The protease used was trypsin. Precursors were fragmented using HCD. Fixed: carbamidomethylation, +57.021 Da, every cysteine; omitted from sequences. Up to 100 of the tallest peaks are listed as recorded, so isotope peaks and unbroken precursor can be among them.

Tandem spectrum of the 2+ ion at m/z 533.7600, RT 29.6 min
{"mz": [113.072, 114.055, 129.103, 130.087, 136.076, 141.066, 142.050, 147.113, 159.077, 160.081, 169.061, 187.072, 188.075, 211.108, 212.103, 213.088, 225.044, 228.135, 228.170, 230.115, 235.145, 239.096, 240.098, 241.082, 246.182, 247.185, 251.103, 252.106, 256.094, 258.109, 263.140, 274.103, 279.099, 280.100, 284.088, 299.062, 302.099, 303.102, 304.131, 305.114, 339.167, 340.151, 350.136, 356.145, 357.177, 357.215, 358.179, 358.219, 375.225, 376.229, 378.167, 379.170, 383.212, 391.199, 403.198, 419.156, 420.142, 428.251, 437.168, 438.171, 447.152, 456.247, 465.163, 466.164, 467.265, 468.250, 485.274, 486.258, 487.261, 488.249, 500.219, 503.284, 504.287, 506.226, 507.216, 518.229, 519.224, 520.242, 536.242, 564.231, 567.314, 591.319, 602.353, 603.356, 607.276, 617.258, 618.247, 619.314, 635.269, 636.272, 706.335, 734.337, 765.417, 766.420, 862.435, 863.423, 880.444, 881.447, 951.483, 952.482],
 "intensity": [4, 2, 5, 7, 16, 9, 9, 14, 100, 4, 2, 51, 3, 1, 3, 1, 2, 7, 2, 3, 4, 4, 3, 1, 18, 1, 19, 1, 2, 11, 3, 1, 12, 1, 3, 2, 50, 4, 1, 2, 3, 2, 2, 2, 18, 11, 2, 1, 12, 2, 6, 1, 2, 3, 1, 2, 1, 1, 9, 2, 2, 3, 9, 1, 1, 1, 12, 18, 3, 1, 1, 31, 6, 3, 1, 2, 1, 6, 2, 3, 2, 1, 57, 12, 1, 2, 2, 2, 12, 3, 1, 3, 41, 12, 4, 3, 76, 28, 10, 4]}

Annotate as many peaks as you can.
y1 at 147.11; y2 at 246.18; y3 at 375.23; y4 at 503.28; y5 at 602.35; y6 at 765.42; y6++ at 383.21; y7 at 880.44; y8 at 951.48; b2 at 187.07; b3 at 302.10; b4 at 465.16; b5 at 564.23; y1-H2O at 129.10; y1-NH3 at 130.09; y2-H2O at 228.17; y3-H2O at 357.22; y4-H2O at 485.27; y4-NH3 at 486.26; y7-H2O at 862.44; y7-NH3 at 863.42; b2-H2O at 169.06; b3-H2O at 284.09; b4-H2O at 447.15; a2 at 159.08; a3 at 274.10; a4 at 437.17; int. VQ at 228.14; int. QE-CO at 230.12; int. YV-CO at 235.15; int. QE-H2O at 240.10; int. DY-CO at 251.10; int. QE at 258.11; int. YV at 263.14; int. DY at 279.10; int. VQE-H2O at 339.17; int. ADY at 350.14; int. VQE at 357.18; int. DYV at 378.17; int. YVQ at 391.20; int. VQEV at 456.25; int. DYVQ at 506.23; int. YVQE at 520.24; immonium Y at 136.08; a2 isotope at 160.08; b2 isotope at 188.08; y2 isotope at 247.19; int. DY-CO isotope at 252.11; int. DY isotope at 280.10; b3 isotope at 303.10; int. VQE isotope at 358.18; y3-H2O isotope at 358.22; y3 isotope at 376.23; int. DYV isotope at 379.17; a4 isotope at 438.17; b4 isotope at 466.16; y4-NH3 isotope at 487.26; y4 isotope at 504.29; y5 isotope at 603.36; y6 isotope at 766.42; y7 isotope at 881.45; y8 isotope at 952.48

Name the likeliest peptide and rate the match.
N(deam)ADYVQEVK (confident)

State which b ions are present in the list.
b2, b3, b4 and b5.

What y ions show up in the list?
y1, y2, y3, y4, y5, y6, y7 and y8.

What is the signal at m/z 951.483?
At m/z 951.483 the ion is y8, which denotes the last 8 residues (ADYVQEVK), charge 1+.

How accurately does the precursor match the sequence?
The error is +7.1 ppm relative to the theoretical m/z of 533.7562.